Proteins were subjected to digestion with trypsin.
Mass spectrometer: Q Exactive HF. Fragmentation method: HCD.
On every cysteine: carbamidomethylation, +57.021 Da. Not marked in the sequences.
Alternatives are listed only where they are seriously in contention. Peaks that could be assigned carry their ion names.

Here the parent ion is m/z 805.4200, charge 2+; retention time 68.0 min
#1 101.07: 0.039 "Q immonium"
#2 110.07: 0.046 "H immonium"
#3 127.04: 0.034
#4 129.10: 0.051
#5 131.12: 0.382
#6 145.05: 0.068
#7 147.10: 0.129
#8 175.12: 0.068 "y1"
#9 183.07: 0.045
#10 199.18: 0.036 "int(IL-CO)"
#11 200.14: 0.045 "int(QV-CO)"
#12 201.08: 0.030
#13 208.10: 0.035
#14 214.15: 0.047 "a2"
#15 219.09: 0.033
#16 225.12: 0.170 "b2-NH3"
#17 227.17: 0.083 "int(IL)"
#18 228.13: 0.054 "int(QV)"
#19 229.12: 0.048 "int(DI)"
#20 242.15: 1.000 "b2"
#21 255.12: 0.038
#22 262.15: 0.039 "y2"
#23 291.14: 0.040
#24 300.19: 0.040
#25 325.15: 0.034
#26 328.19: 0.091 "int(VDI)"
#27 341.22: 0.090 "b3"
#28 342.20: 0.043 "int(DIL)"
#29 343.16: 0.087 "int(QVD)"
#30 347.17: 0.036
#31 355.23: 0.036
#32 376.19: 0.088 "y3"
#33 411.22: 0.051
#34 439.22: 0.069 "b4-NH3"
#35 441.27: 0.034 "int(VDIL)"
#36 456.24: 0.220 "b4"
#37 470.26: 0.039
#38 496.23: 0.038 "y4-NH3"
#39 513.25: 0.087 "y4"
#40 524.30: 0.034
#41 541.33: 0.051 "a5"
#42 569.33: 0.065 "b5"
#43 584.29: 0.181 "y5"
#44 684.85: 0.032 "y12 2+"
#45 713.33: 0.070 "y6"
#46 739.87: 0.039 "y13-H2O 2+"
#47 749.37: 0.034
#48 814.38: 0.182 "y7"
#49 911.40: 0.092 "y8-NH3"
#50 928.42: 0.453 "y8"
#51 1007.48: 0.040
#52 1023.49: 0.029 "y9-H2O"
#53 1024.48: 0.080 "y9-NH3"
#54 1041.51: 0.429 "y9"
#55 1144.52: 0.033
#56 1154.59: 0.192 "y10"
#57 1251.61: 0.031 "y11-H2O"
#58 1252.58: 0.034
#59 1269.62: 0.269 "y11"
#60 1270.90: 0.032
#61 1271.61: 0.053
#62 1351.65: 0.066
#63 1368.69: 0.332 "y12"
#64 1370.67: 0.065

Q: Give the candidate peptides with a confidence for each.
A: LQVDILNTEAHNSR
Certainty: 99%

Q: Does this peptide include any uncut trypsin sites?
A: None.

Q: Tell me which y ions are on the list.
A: y1, y2, y3, y4, y5, y6, y7, y8, y9, y10, y11 and y12.

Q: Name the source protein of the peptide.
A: Coiled-coil domain-containing protein 40 homolog (CCDC40, A8IQT2), residues 336 to 349; the same sequence is also encoded elsewhere (other genes: 2).